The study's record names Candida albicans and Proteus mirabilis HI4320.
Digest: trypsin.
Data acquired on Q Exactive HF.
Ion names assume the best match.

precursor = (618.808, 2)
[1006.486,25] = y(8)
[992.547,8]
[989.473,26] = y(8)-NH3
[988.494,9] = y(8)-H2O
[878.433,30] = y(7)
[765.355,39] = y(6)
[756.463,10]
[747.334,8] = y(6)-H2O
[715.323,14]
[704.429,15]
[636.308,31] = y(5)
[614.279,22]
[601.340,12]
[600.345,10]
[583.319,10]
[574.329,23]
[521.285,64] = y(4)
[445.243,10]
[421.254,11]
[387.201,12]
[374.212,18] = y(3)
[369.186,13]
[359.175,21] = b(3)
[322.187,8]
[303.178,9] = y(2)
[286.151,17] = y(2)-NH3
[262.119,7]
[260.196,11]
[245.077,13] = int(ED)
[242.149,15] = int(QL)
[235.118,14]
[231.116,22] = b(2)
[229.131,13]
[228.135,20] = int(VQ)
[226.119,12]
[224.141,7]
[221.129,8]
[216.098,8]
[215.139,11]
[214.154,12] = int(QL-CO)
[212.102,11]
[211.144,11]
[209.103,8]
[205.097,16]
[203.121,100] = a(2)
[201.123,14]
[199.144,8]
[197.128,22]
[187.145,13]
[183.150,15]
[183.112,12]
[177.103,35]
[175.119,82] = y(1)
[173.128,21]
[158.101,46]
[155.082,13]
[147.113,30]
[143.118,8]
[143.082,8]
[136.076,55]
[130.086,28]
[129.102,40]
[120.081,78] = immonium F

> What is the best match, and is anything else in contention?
{"MVQLEDFAQR": "confident"}

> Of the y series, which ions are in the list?
y1, y2, y3, y4, y5, y6, y7 and y8.